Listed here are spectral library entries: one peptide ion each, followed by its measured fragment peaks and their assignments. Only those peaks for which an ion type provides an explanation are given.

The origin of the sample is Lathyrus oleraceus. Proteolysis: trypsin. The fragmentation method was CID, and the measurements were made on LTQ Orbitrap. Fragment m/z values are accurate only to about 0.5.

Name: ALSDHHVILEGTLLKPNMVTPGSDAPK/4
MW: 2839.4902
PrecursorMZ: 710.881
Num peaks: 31
336.2 21 y7²⁺
386.8 14 y8²⁺
437.4 17 b8²⁺
494.0 18 b9²⁺
558.4 33 b10²⁺
574.2 10 y6
587.0 11 b11²⁺
607.4 5 y12²⁺
637.6 12 b12²⁺
657.6 19 b18³⁺
671.3 100 y7
672.4 21 y7+i
690.6 31 b19³⁺
694.0 30 b13²⁺
724.4 13 b20³⁺
728.1 18 y14²⁺
750.6 25 b14²⁺
760.3 6 b7
772.4 44 y8
773.4 13 y8+i
784.6 17 y15²⁺
835.1 11 y16²⁺
863.7 30 y17²⁺
871.3 4 y9
873.5 10 b8
928.0 10 y18²⁺
984.6 10 y19²⁺
985.8 53 b18²⁺
1035.1 17 b19²⁺
1076.8 15 b20-H2O²⁺
1085.6 16 b20²⁺
Certainty: very high

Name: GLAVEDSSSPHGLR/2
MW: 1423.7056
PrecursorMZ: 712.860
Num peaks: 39
242.1 9 b3
313.2 6 a4
341.1 7 b4
345.2 21 y3
470.3 5 b5
482.3 11 y4
533.9 12 y10-H2O²⁺
542.8 8 y10²⁺
567.3 4 b6-H2O
579.3 100 y5
580.4 25 y5+i
585.3 8 b6
592.4 47 y11²⁺
628.0 50 y12²⁺
666.4 46 y6
667.4 14 y6+i
672.4 6 b7
684.5 4 y13²⁺
704.1 40 parent-H2O²⁺
741.4 5 b8-H2O
753.4 36 y7
754.4 9 y7+i
759.3 5 b8
828.3 8 b9-H2O
840.4 59 y8
841.5 18 y8+i
846.3 10 b9
955.4 71 y9
956.5 27 y9+i
1066.5 11 y10-H2O
1080.4 26 b11
1081.5 10 b11+i
1084.4 77 y10
1085.5 32 y10+i
1137.4 5 b12
1183.5 9 y11
1184.5 5 y11+i
1250.5 16 b13
1251.5 11 b13+i
Certainty: very high